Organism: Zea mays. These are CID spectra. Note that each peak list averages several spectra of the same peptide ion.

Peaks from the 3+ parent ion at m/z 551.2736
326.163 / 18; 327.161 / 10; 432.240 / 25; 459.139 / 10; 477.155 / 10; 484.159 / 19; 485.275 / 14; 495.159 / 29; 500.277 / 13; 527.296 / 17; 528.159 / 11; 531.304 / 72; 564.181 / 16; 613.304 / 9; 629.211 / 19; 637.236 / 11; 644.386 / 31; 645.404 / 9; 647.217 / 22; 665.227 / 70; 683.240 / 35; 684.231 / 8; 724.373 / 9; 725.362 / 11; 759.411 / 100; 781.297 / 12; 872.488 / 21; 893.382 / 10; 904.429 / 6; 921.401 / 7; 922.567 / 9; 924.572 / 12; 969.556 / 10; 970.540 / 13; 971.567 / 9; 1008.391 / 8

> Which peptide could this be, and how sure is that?
EDYSSTPIDIVADVK (firm, 99%)

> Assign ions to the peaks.
759.411,y7+
531.304,y5+
665.227,b6-H2O+
683.240,b6+
644.386,y6+
495.159,b4+
432.240,y4+
872.488,y8+
326.163,internal-PID
527.296,y10-NH3++
564.181,b5-H2O+
485.275,y9++
969.556,y9+
477.155,b4-H2O+
893.382,b8+
1008.391,b9+

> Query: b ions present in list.
b4, b6, b8 and b9.